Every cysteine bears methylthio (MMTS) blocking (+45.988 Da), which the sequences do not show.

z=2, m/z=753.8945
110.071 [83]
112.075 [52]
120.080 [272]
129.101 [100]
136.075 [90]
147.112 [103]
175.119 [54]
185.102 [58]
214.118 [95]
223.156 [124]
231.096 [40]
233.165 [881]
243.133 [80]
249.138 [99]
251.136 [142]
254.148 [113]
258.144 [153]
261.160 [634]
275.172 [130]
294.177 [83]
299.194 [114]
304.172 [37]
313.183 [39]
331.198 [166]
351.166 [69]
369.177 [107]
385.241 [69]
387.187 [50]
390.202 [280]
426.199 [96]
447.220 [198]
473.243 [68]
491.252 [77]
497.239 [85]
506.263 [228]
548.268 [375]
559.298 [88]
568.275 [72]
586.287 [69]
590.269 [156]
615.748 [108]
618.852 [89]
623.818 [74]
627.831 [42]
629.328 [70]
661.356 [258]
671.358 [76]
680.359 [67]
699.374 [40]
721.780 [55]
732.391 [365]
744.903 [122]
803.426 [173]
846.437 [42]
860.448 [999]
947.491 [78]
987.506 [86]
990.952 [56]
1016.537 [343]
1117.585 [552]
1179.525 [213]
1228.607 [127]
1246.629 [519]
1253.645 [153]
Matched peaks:
m/z 147.112: y1
m/z 275.172: y2
m/z 447.220: y4
m/z 548.268: y5
m/z 661.356: y6
m/z 732.391: y7
m/z 803.426: y8
m/z 860.448: y9
m/z 1016.537: y10
m/z 1246.629: y12
m/z 623.818: y12^2+
m/z 680.359: y13^2+
m/z 261.160: b2
m/z 390.202: b3
m/z 491.252: b4
m/z 846.437: b8
m/z 1117.585: b11
m/z 559.298: b11^2+
m/z 129.101: y1-18
m/z 258.144: y2-17
m/z 1228.607: y12-18
m/z 671.358: y13-18^2+
m/z 473.243: b4-18
m/z 629.328: b5-18
m/z 233.165: a2
m/z 214.118: internal-K[Formyl]G
m/z 231.096: internal-ET
m/z 243.133: internal-LE
m/z 369.177: internal-ETK[Formyl]-18
m/z 387.187: internal-ETK[Formyl]
m/z 120.080: immonium F
Best hit: FLETK[Formyl]GAALTGDQK (confidence 0.90)
Mods: formylation on K5 | Chemical formula: C66H107N17O23 | Mass error: +1.2 ppm | Intensity explained: 70% | Organism: Heligmosomoides polygyrus | Neutral mass: 1505.774 Da | Stretches of unproven order: none

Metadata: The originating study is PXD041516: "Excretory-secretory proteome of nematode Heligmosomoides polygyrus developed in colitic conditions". Sample: Heligmosomoides polygyrus bakeri. The protein sample was treated with trypsin for digestion. The experiment used LTQ Orbitrap Elite as its mass spectrometer.